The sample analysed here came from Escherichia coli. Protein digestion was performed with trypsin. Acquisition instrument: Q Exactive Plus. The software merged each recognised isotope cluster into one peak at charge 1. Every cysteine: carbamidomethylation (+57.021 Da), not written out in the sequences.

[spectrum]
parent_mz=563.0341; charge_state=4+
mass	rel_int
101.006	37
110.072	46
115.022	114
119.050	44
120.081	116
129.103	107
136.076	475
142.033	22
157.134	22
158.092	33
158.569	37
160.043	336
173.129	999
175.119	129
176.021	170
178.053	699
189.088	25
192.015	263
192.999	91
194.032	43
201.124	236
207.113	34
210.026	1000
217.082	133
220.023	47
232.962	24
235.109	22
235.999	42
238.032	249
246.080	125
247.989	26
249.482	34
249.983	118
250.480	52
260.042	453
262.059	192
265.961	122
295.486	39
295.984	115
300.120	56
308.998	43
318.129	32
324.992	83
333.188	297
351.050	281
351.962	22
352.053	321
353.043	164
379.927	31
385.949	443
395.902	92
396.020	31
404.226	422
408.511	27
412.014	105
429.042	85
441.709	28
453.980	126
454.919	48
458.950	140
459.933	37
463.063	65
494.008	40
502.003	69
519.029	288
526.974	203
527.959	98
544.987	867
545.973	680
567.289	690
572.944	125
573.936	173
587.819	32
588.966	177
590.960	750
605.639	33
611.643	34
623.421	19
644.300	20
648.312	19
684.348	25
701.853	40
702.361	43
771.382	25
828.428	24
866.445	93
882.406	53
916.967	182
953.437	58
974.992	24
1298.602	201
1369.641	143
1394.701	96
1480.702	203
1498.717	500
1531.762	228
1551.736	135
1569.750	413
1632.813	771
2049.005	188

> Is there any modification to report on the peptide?
None to report.

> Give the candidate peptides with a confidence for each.
SLTDTVTHVREGSDAIYAGTR (0.99)

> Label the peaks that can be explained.
175.119  y1 +R
333.188  y3 +GT
404.226  y4 +A
567.289  y5 +Y
866.445  y8 +DAI
1394.701  y13
1531.762  y14 +H
1632.813  y15 +T
916.967  y17^2 +TV
611.643  y17^3
2049.005  y19 +TD
201.124  b2 +SL
1498.717  b14
1569.750  b15 +A
158.092  y1-17
1480.702  b14-18
1551.736  b15-18
173.129  a2
300.120  TDT-18 internal
318.129  TDT internal
110.072  immonium H
136.076  immonium Y

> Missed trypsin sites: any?
Uncut after R10; total 1.

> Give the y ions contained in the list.
y1, y3, y4, y5, y8, y13, y14, y15, y17 and y19.